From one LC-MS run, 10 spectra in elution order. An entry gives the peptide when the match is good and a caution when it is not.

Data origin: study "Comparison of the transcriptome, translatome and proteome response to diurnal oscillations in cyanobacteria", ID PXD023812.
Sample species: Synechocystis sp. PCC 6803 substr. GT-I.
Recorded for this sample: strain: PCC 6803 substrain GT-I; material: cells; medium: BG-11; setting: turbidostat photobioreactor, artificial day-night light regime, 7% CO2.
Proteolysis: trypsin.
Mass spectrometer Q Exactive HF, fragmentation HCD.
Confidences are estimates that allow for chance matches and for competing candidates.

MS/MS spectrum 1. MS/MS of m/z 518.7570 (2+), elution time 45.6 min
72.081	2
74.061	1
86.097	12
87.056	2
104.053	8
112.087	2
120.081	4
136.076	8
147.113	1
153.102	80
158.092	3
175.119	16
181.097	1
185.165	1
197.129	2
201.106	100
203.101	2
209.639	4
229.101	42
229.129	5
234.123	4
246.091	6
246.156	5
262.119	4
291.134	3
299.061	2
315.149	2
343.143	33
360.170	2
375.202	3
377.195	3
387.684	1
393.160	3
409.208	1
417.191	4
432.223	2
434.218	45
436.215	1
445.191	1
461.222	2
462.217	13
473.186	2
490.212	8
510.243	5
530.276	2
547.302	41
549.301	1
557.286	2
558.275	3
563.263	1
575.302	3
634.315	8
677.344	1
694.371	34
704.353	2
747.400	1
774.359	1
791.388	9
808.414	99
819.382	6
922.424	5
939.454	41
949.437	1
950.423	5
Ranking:
1. PMNFLGMAR [0.99]
Chemical formula: C45H73N13O11S2 | Error: +0.1 ppm | Share of listed intensity explained: 79% | From protein: Phycobilisome rod-core linker polypeptide CpcG (cpcG, P73093) | Order taken from the database: none
Annotation: 201.106 [a2], 808.414 [y7], 434.218 [y4], 229.101 [b2], 547.302 [y5], 939.454 [y8], 694.371 [y6], 343.143 [b3], 175.119 [y1], 462.217 [a4], 86.097 [immonium L/I], 791.388 [y7-NH3], 104.053 [immonium M], 490.212 [b4], 246.091 [internal MN], 510.243 [prec-NH3++], 922.424 [y8-NH3], 229.129 [y2-NH3], 246.156 [y2], 234.123 [internal NF-CO], 262.119 [internal NF], 417.191 [y4-NH3], 120.081 [immonium F], 377.195 [y3], 393.160 [internal MNF], 375.202 [internal NFL], 158.092 [y1-NH3], 530.276 [y5-NH3], 473.186 [b4-NH3], 360.170 [y3-NH3], 87.056 [immonium N], 112.087 [immonium R-NH3], 432.223 [internal NFLG], 315.149 [a3], 677.344 [y6-NH3]

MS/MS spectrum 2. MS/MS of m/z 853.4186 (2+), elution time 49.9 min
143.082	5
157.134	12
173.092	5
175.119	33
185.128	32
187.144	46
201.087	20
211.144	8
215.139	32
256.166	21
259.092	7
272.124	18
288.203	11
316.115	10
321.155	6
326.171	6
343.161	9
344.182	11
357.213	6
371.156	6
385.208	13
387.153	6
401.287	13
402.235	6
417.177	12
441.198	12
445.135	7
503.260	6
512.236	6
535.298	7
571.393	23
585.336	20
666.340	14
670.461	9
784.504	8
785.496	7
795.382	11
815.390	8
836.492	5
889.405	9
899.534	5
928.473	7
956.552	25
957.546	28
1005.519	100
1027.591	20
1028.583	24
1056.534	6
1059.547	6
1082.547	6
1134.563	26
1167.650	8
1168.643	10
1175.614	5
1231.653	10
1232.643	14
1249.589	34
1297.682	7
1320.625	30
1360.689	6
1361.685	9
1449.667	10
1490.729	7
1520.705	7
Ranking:
1. LAAEADEPLEMNFVR with an M+1 precursor [0.99]
Chemical formula: C74H117N19O25S | Share of listed intensity explained: 44% | From protein: magnesium chelatase (chlH, P73020) | Order taken from the database: L1-A2, P8-L9, N12-V14
Annotation: 1005.519 [y8], 1249.589 [y10], 175.119 [y1], 185.128 [b2], 1320.625 [y11], 1134.563 [y9], 256.166 [b3], 272.124 [internal AAE], 666.340 [y5], 385.208 [b4], 157.134 [a2], 795.382 [y6], 316.115 [internal EAD], 1449.667 [y12], 343.161 [internal AAEA], 1520.705 [y13], 535.298 [y4], 387.153 [internal AEAD], 357.213 [a4], 503.260 [y8++]

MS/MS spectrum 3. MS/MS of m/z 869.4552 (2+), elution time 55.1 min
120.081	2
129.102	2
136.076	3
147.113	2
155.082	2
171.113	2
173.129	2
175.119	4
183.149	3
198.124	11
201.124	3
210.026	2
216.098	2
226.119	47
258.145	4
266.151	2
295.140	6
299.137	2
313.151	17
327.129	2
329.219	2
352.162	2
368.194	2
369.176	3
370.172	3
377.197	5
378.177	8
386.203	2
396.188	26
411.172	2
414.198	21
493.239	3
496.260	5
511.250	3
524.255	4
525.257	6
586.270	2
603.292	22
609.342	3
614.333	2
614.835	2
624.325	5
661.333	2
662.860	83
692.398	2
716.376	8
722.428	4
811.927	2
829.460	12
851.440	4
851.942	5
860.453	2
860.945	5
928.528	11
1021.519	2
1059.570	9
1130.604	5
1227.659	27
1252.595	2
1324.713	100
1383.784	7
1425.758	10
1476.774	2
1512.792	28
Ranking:
1. PQSTPPAMVLLPEAMR [0.99]
Chemical formula: C76H128N20O22S2 | Error: +0.3 ppm | Share of listed intensity explained: 84% | From protein: Heat shock protein (htpG, P74702) | Order taken from the database: P1-Q2, P12-E13, A14-M15
Annotation: 1324.713 [y12], 662.860 [y12++], 226.119 [b2], 1512.792 [y14], 1227.659 [y11], 396.188 [b4-H2O], 603.292 [y5], 414.198 [b4], 313.151 [b3], 829.460 [y7], 198.124 [a2], 928.528 [y8], 1425.758 [y13], 1059.570 [y9], 716.376 [y6], 295.140 [b3-H2O], 1130.604 [y10], 860.945 [prec-NH3++], 377.197 [y3], 496.260 [internal PPAMV], 175.119 [y1], 511.250 [b5], 609.342 [internal PPAMVL], 493.239 [b5-H2O], 386.203 [a4], 216.098 [internal QS], 614.835 [y11++ isotope], 614.333 [y11++], 266.151 [internal PPA], 586.270 [y5-NH3], 860.453 [prec-H2O++], 811.927 [y15-H2O++], 661.333 [b7-H2O]

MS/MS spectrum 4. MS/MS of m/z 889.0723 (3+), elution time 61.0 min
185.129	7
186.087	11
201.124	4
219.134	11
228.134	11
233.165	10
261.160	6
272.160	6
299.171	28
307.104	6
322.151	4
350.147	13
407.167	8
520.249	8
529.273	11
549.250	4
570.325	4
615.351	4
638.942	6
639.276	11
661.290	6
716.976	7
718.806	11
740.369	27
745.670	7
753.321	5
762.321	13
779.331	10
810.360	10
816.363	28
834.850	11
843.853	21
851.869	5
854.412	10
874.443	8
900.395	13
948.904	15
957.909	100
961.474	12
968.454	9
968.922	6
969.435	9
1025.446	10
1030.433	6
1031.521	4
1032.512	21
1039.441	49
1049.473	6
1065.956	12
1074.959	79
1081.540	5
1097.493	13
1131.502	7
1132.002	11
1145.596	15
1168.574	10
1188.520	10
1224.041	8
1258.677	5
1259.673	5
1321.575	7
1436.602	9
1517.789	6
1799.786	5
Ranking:
1. ANHGLS(+27.99)GDARDEANSYLDYAINALS [0.30]
Annotation: 957.909 [b18++], 1074.959 [b20++], 1039.441 [b19++], 299.171 [internal AIN], 843.853 [b16++], 948.904 [b18-H2O++], 762.321 [b15++], 900.395 [b17++], 1065.956 [b20-H2O++], 1132.002 [b21++ isotope], 834.850 [b16-H2O++], 219.134 [y2], 228.134 [internal IN], 186.087 [b2], 718.806 [b14++], 1188.520 [b22++], 1436.602 [b14], 1224.041 [b23++], 1131.502 [b21++], 185.129 [internal AI], 272.160 [y3-H2O], 1030.433 [b19-H2O++], 753.321 [b15-H2O++], 1799.786 [b17], 201.124 [y2-H2O], 570.325 [y6-H2O]

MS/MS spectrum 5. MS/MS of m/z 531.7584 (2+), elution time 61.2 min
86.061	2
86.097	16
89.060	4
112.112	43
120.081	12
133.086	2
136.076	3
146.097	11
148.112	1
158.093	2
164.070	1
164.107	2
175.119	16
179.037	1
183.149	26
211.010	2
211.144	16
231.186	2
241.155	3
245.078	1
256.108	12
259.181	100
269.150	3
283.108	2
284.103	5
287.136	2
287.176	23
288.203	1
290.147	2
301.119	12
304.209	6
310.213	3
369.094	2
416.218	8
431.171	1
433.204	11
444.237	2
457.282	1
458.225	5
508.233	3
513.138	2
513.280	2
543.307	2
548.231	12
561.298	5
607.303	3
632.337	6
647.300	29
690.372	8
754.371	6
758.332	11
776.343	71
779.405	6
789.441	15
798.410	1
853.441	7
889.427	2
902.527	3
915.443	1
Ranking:
1. (+26.02)-FLEVDEER [0.60]
Annotation: 259.181 [a2], 776.343 [y6], 647.300 [y5], 287.176 [b2], 86.097 [immonium L/I], 175.119 [y1], 120.081 [immonium F], 548.231 [y4], 146.097 [a1], 433.204 [y3], 758.332 [y6-H2O], 416.218 [b3], 158.093 [y1-NH3], 287.136 [y2-NH3], 889.427 [y7], 245.078 [internal DE]

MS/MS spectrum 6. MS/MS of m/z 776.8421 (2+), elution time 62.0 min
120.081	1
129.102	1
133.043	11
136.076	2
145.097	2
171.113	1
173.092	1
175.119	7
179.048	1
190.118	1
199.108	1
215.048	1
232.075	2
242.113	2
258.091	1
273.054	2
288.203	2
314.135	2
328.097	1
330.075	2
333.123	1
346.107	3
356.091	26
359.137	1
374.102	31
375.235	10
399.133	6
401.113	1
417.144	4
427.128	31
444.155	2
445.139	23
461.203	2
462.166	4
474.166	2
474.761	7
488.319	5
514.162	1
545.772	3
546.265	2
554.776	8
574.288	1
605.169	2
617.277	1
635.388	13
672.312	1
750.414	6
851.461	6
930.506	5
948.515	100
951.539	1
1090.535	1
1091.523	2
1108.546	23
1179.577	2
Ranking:
1. C(+39.99)ETAC(+57.02)PTDFLSIR [0.75]
Annotation: 948.515 [y8], 427.128 [b4-H2O], 374.102 [b3], 356.091 [b3-H2O], 445.139 [b4], 1108.546 [y9], 635.388 [y5], 133.043 [immonium C(cam)], 375.235 [y3], 554.776 [y9++], 175.119 [y1], 474.761 [y8++], 750.414 [y6], 851.461 [y7], 488.319 [y4], 930.506 [y8-H2O], 462.166 [internal ETAC(+57.02)], 417.144 [a4], 545.772 [y9-H2O++], 346.107 [a3], 314.135 [internal PTD], 288.203 [y2], 232.075 [internal AC(+57.02)], 1179.577 [y10], 273.054 [b2], 474.166 [internal C(+57.02)PTD], 461.203 [internal PTDF], 1091.523 [y9-NH3], 605.169 [b5], 145.097 [internal TA-CO], 546.265 [y9-NH3++], 120.081 [immonium F], 359.137 [internal C(+57.02)PT], 199.108 [internal PT], 574.288 [internal PTDFL], 173.092 [internal TA], 258.091 [internal C(+57.02)P], 1090.535 [y9-H2O], 333.123 [internal TAC(+57.02)], 171.113 [internal PT-CO]

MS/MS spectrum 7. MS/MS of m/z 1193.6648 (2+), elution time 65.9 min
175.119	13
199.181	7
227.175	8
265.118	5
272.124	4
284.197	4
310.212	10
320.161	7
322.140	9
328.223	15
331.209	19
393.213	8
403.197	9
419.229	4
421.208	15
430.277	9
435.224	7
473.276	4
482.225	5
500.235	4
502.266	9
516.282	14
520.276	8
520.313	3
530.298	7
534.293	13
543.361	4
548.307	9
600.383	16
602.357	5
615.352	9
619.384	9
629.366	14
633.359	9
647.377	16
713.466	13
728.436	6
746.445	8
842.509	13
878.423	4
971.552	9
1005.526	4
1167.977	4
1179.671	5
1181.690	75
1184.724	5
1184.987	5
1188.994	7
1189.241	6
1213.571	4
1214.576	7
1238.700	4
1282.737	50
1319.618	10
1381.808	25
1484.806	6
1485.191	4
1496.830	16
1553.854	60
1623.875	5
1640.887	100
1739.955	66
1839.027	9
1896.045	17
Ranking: unassigned

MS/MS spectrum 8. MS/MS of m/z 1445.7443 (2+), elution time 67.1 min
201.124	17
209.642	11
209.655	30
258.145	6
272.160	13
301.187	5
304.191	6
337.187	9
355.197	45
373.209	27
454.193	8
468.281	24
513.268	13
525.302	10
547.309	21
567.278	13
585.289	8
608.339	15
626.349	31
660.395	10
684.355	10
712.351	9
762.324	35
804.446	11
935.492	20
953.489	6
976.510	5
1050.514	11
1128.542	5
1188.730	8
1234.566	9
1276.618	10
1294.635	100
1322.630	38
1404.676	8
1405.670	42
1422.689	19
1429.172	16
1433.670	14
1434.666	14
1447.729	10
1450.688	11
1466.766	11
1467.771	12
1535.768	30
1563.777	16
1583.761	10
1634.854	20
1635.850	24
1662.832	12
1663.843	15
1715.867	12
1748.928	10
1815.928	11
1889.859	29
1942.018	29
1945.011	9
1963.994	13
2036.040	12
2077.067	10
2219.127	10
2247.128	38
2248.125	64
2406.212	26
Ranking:
1. SLATIGTPDAS(+27.99)TIVIQPFDMGSIGTIEK [0.55]
2. SLATIGTPDAST(+27.99)IVIQPFDMGSIGTIEK [0.35]
Too few site-determining ions to place the modification firmly.
From protein: Ribosome-recycling factor (frr, P74456)
Annotation for the leading candidate: 1294.635 [y12], 2248.125 [y21 isotope], 355.197 [b4-H2O], 1405.670 [y13-NH3], 2247.128 [y21], 626.349 [b7-H2O], 1535.768 [y14], 373.209 [b4], 468.281 [b5-H2O], 1635.850 [y15 isotope], 547.309 [y5], 935.492 [y9], 1634.854 [y15], 1422.689 [y13], 201.124 [b2], 272.160 [b3], 1963.994 [y18], 804.446 [y8], 1050.514 [y10], 525.302 [b6-H2O], 660.395 [y6], 1276.618 [y12-H2O], 1404.676 [y13-H2O], 258.145 [y2-H2O]

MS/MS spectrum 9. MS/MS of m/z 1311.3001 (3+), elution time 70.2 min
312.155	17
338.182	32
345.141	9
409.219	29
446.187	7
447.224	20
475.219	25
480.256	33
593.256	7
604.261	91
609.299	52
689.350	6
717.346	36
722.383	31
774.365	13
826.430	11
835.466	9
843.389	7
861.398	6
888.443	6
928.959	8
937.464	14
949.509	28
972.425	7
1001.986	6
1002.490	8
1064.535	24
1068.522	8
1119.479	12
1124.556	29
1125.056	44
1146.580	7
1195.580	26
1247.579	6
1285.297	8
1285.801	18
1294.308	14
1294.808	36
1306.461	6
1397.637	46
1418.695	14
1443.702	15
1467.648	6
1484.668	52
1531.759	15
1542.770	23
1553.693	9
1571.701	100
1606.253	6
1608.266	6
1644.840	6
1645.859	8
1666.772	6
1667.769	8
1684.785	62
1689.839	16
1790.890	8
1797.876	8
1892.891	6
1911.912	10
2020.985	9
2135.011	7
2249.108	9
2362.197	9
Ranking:
1. (+26.02)-VEGYEIGSEEKPVVFTTENILSSSDMDNLIEAAYR [0.85]
Error: +1.6 ppm | Share of listed intensity explained: 83% | From protein: Phycobilisome rod-core linker polypeptide CpcG (cpcG, P73093) | Order taken from the database: V1-G3, P12-V13, T17-E18, S24-D25, Y34-R35
Annotation: 1571.701 [y14], 604.261 [b5], 1684.785 [y15], 1484.668 [y13], 609.299 [y5], 1397.637 [y12], 1125.056 [b20++ isotope], 717.346 [b6], 480.256 [y4], 338.182 [y2], 722.383 [y6], 409.219 [y3], 1124.556 [b20++], 949.509 [y8], 1195.580 [y10], 475.219 [b4], 1064.535 [y9], 1542.770 [b14], 447.224 [a4], 312.155 [b3], 1689.839 [b15], 1443.702 [b13], 937.464 [b17-H2O++], 774.365 [b7], 1119.479 [b10], 1911.912 [y17], 835.466 [y7], 2020.985 [b18], 345.141 [internal TEN], 1553.693 [y14-H2O], 1790.890 [b16], 1002.490 [b18-H2O++ isotope], 1667.769 [y15-NH3], 1797.876 [y16], 446.187 [internal TTEN], 2135.011 [b19], 843.389 [b8-H2O], 972.425 [b9-H2O], 1467.648 [y13-NH3], 689.350 [a6], 1247.579 [b11], 1666.772 [y15-H2O], 1608.266 [y29++], 861.398 [b8], 1001.986 [b18-H2O++]

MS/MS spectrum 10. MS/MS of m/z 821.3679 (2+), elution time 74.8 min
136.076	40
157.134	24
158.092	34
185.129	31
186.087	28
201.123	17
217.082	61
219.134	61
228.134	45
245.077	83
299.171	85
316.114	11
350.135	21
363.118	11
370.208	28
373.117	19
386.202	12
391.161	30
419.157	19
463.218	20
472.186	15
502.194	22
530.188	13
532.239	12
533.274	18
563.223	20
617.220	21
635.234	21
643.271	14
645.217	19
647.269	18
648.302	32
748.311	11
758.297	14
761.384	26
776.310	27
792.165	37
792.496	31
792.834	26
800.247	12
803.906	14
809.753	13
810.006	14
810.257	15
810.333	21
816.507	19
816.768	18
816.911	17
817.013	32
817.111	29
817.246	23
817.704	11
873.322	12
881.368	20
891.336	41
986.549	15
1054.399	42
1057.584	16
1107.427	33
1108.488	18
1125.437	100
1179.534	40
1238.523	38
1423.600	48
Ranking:
1. DEAN(-17.03)SYLDYAINALS [0.70]
Annotation: 1125.437 [b10], 299.171 [internal AIN], 245.077 [b2], 219.134 [y2], 217.082 [a2], 1423.600 [b13], 1054.399 [b9], 891.336 [b8], 136.076 [immonium Y], 1238.523 [b11], 1107.427 [b10-H2O], 370.208 [internal AINA], 776.310 [b7], 350.135 [internal DYA], 463.218 [internal LDYA], 645.217 [b6-H2O], 419.157 [internal AN(-17.03)SY], 201.123 [y2-H2O], 758.297 [b7-H2O], 386.202 [y4-H2O], 873.322 [b8-H2O], 748.311 [a7], 316.114 [b3]